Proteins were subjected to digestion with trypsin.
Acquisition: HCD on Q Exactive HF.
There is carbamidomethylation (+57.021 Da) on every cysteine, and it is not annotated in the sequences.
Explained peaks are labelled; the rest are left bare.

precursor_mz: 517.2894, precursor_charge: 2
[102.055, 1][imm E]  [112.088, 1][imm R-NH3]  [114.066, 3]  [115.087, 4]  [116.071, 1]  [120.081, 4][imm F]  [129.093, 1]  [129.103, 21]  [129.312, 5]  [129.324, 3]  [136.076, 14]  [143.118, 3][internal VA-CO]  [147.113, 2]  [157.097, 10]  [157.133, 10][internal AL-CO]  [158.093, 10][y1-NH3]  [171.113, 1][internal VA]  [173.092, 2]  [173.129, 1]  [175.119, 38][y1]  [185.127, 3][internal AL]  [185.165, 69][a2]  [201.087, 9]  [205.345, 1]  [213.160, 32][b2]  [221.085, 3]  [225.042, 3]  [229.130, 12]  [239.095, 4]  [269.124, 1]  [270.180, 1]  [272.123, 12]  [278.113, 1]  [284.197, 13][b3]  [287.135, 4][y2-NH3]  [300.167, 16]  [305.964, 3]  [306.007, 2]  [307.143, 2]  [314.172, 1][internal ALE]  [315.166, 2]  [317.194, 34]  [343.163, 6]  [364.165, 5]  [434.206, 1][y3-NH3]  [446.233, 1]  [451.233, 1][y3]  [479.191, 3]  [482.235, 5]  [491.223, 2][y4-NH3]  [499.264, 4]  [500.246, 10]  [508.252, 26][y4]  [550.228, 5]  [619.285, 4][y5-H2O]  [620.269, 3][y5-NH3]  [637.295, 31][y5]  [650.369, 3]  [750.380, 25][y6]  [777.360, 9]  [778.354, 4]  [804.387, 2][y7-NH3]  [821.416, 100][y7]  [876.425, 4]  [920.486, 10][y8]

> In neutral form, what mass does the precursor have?
By the relation M = (m/z − 1.00728) × 2, M is 1032.564 Da.

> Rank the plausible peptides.
LVALEGFER
Conf.: firm, 99%
Competing matches: none

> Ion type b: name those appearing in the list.
b2 and b3.

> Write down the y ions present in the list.
y1, y3, y4, y5, y6, y7 and y8.

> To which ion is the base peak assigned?
m/z 821.416 is identified as y7, representing the last 7 residues (ALEGFER), charge 1+.

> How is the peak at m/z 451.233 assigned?
Ion y3 is the peak at m/z 451.233: the last 3 residues (FER), charge 1+.